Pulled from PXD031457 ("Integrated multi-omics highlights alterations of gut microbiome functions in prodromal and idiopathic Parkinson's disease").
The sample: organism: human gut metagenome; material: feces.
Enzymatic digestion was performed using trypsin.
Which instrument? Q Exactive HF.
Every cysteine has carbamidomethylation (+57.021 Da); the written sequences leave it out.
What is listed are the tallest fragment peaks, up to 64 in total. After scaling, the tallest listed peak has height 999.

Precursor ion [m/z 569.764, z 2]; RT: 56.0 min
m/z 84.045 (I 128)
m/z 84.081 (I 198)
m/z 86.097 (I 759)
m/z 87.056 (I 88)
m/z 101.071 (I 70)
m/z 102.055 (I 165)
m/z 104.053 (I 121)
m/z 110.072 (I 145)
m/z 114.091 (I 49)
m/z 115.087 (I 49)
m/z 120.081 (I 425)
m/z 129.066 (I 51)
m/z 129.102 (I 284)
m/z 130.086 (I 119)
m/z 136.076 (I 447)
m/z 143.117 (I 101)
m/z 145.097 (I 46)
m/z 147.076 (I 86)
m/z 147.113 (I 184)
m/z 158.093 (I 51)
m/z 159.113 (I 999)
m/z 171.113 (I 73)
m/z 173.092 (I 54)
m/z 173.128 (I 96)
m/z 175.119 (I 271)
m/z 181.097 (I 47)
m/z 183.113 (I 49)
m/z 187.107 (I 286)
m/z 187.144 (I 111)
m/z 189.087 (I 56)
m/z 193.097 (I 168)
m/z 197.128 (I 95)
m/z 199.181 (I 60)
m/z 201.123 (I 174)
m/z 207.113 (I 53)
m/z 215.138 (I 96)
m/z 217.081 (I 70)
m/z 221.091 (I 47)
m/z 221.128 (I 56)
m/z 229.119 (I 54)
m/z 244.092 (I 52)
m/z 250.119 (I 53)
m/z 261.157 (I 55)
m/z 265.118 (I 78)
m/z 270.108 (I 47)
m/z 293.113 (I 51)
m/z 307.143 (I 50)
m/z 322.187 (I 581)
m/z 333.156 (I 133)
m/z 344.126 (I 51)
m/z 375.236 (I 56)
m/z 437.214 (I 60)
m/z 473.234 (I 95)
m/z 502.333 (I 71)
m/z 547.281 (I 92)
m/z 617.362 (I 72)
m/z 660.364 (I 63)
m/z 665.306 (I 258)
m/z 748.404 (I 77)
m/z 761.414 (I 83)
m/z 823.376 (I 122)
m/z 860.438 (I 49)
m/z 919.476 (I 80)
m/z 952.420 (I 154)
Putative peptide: SVEGTPMDFR (99%)
Chemical formula: C48H75N13O17S; Calculated mass: 1137.5125 Da; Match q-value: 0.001; Measured neutral mass: 1137.513 Da; Order not shown by the fragments: S1-V2, G4-T5, P6-M7
Peak annotations:
- 175.119: y1
- 322.187: y2
- 437.214: y3
- 665.306: y5
- 333.156: y5(2+)
- 823.376: y7
- 952.420: y8
- 187.107: b2
- 158.093: y1-NH3
- 159.113: a2
- 344.126: int. PMD
- 84.045: Imm-E-H2O
- 102.055: Imm-E
- 104.053: Imm-M
- 120.081: Imm-F